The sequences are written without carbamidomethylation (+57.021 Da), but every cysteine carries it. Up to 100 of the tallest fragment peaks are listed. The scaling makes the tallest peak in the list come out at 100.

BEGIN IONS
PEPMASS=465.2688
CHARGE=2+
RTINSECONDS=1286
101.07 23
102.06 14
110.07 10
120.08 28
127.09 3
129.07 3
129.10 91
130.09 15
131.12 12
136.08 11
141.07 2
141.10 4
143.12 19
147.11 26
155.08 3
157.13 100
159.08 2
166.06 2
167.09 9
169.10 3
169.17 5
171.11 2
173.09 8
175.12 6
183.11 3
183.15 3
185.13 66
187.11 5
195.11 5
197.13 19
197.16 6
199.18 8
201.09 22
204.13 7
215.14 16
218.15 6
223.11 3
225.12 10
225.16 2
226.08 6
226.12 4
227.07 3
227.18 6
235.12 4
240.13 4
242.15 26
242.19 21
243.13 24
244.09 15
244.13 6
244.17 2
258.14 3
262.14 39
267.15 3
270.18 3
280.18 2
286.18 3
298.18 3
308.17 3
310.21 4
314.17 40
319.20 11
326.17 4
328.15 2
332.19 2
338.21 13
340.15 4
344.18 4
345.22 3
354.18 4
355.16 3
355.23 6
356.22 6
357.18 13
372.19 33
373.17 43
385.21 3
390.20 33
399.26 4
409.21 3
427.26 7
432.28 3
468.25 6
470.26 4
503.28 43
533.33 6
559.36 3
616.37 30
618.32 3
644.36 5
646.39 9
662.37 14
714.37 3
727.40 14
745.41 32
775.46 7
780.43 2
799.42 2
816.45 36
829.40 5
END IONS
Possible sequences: {"LAELLQDK": "confident, 99%"}
Calculated mass: 928.5229 Da; Intensity explained: 70%; Cleavages seen: 7 of 7; Protein match: ATP-dependent zinc metalloprotease FtsH (ftsH, A0A177N3Q3); Precursor neutral mass: 928.523 Da; Order not fixed by the main ion series: none
Annotated peaks: 147.11 (y1), 262.14 (y2), 390.20 (y3), 503.28 (y4), 616.37 (y5), 745.41 (y6), 816.45 (y7), 185.13 (b2), 314.17 (b3), 129.10 (y1-H2O), 130.09 (y1-NH3), 244.13 (y2-H2O), 372.19 (y3-H2O), 373.17 (y3-NH3), 727.40 (y6-H2O), 799.42 (y7-NH3), 157.13 (a2), 286.18 (a3), 173.09 (int. AE-CO), 199.18 (int. LL-CO), 201.09 (int. AE), 215.14 (int. EL-CO), 225.12 (int. EL-H2O), 227.18 (int. LL), 242.15 (int. LQ), 243.13 (int. EL), 244.09 (int. QD), 338.21 (int. ELL-H2O), 355.23 (int. LLQ), 356.22 (int. ELL), 357.18 (int. LQD), 470.26 (int. LLQD), 101.07 (imm. Q), 102.06 (imm. E)

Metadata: The sample was sourced from Methylomonas sp. Sample details: strain: DH-1; material: cells; medium: nitrate mineral salts medium with 20% methane. The digest was prepared with trypsin. These are HCD spectra acquired on Q Exactive Plus.